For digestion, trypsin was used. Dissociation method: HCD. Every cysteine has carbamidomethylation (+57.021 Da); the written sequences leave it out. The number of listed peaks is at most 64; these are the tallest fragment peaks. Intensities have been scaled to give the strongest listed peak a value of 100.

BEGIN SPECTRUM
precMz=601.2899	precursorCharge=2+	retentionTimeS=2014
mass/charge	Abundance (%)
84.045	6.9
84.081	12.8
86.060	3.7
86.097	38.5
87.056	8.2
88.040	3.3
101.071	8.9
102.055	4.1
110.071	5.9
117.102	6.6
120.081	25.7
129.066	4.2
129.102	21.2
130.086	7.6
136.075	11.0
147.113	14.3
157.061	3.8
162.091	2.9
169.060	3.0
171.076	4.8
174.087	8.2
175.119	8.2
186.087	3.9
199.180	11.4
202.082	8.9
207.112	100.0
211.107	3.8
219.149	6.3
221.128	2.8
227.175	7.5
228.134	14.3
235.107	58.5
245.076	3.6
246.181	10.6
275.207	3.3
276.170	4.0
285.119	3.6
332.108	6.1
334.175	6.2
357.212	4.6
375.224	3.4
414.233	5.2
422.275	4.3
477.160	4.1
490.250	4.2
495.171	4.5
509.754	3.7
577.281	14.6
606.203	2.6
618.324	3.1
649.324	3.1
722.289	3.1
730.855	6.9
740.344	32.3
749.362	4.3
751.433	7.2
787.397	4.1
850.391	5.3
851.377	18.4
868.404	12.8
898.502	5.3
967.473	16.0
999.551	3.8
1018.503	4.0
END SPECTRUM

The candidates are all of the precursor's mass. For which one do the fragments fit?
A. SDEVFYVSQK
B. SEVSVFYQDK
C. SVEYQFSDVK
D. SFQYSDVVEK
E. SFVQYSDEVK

The answer is E.

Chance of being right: 0.99
Marked peaks: 84.045 immonium E-H2O, 84.081 immonium K-NH3, 88.040 immonium D, 101.071 immonium Q, 102.055 immonium E, 120.081 immonium F, 129.102 y1-H2O, 130.086 y1-NH3, 136.075 immonium Y, 147.113 y1, 207.112 a2, 228.134 int VQ, 235.107 b2, 245.076 int DE, 246.181 y2, 332.108 int SDE, 334.175 b3, 357.212 y3-H2O, 375.224 y3, 490.250 y4, 495.171 int YSDE, 577.281 y5, 740.344 y6, 850.391 y7-H2O, 851.377 y7-NH3, 868.404 y7, 967.473 y8